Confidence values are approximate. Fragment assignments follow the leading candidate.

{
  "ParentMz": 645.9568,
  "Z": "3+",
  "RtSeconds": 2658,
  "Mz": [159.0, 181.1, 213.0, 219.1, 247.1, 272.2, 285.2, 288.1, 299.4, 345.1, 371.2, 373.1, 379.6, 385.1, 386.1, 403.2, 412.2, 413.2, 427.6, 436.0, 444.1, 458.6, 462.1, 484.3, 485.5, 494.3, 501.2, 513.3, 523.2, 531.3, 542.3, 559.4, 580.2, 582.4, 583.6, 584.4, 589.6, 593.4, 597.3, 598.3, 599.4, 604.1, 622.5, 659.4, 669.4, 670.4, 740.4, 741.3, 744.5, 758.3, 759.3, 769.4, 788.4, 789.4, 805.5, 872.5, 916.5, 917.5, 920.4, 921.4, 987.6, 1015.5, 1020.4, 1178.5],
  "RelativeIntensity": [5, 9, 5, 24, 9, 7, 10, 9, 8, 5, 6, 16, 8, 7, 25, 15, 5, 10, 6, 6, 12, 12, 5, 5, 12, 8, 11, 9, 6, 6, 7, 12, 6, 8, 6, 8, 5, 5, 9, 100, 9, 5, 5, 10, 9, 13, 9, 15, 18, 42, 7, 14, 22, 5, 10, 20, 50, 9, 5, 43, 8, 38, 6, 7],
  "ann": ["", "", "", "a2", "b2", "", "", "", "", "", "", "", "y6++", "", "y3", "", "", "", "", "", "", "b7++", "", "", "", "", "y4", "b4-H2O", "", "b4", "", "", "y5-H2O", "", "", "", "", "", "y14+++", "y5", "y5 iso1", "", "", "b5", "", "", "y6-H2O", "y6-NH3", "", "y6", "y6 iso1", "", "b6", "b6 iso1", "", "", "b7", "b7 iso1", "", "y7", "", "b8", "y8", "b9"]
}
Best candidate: FVFHQEQVYC[Carbamidomethyl]PDC[Carbamidomethyl]AK[Label:13C(6)15N(2)]
Estimated probability: 0.99
Calculated mass: 1934.8535 Da
Precursor error: -2.5 ppm
Matched intensity: 59%
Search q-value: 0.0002
Observed mass: 1934.849 Da

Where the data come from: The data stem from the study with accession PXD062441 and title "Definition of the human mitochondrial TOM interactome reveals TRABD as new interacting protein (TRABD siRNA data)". Sample: Homo sapiens. The sample: strain: HEK293 Flp-In T-REx; material: whole cell lysate; medium: SILAC DMEM high glucose with 10% dialyzed FBS; time: 72 h after siRNA transfection; silac mix: TRABD siRNA versus non-targeting siRNA. Digestion enzyme: trypsin. Fragmentation: HCD; instrument: Orbitrap Ascend. Fragment masses are of low resolution, good to about 0.5 m/z.